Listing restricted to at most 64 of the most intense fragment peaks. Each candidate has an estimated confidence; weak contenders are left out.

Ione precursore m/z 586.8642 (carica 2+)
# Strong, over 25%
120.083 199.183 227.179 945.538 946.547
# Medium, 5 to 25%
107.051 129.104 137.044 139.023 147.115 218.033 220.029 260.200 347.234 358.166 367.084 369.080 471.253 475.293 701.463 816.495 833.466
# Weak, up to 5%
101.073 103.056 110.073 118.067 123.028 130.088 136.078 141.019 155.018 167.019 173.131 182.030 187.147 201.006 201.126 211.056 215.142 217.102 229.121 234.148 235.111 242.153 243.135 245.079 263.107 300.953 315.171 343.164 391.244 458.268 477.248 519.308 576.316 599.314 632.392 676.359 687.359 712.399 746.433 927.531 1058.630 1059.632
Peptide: LLLSNIQMLK
Certainty: 0.99
Chemical formula: C53H97N13O14S; Theoretical neutral mass: 1171.6999 Da; Precursor mass error: +11.9 ppm; Cleavages seen: 9 of 9; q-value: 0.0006; Protein match: Putative endonuclease Z1 domain-containing protein (CNY62_12600, A0A1D2LAA9); Location: 539-548; Organism: Brochothrix thermosphacta; Residues whose order the peaks leave open: none
Peaks accounted for:
| m/z | ion |
|---|---|
| 101.073 | Q immonium |
| 129.104 | y1-H2O+ |
| 130.088 | y1-NH3+ |
| 147.115 | y1+ |
| 173.131 | internal-LS-CO |
| 199.183 | a2+ |
| 201.126 | internal-LS |
| 227.179 | b2+ |
| 242.153 | internal-IQ |
| 260.200 | y2+ |
| 315.171 | internal-LSN |
| 391.244 | y3+ |
| 519.308 | y4+ |
| 632.392 | y5+ |
| 746.433 | y6+ |
| 833.466 | y7+ |
| 946.547 | y8+ |
| 1059.632 | y9+ |

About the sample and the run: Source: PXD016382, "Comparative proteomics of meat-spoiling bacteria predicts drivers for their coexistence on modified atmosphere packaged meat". Sample details: material: bacterial cells; medium: meat simulation medium; time: exponential growth phase. Protease for the digest: trypsin. Instrument: Q Exactive HF-X, HCD.